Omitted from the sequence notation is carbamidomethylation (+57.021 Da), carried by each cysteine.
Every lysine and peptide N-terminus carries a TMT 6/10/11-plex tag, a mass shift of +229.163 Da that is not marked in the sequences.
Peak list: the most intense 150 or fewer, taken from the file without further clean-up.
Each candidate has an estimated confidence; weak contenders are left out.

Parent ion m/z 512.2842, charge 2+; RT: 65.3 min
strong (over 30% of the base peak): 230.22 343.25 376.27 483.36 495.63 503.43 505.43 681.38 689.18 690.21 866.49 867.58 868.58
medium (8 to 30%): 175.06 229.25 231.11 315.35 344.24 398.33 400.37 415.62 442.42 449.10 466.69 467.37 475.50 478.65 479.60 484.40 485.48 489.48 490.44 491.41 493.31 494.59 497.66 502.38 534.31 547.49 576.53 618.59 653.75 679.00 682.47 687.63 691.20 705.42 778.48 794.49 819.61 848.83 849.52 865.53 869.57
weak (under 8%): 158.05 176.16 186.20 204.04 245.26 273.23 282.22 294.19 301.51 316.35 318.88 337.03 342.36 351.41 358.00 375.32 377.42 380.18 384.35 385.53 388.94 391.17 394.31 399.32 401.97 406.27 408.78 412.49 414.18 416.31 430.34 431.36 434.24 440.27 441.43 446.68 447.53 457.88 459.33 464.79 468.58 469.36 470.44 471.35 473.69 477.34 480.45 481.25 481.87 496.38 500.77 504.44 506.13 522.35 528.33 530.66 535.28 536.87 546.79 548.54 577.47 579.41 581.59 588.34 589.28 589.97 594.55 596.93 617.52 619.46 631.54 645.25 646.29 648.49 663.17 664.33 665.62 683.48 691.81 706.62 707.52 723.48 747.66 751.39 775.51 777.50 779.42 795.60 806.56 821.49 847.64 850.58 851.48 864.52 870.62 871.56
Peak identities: 175.06 (y1 +R) | 406.27 (y3 +CA) | 477.34 (y4 +A) | 534.31 (y5 +G) | 681.38 (y6 +F) | 343.25 (b1 +L) | 547.49 (b3 +FG) | 618.59 (b4 +A) | 778.48 (b5 +C) | 849.52 (b6 +A) | 315.35 (a1) | 503.43 (prec-H2O++) | 535.28 (y5 isotope) | 548.54 (b3 isotope) | 619.46 (b4 isotope) | 682.47 (y6 isotope) | 779.42 (b5 isotope) | 850.58 (b6 isotope)
Assignment: LFGACAR, probability 0.98
Molecular formula: C42[13C]4H75N12[15N]O11S
Mass error: +0.4 ppm
Intensity explained: 20%
Neutral mass: 1022.554 Da
Stretches of unproven order: none

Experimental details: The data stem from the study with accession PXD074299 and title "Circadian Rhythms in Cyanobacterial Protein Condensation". The material is from Synechococcus elongatus PCC 7942 = FACHB-805. Sample details: strain: PCC 7942; time: dusk; extract: insoluble pellet fraction. Proteins were proteolysed with trypsin. MS2 spectra: CID, acquired on Orbitrap Fusion Lumos. Fragment tolerance: 0.5 m/z.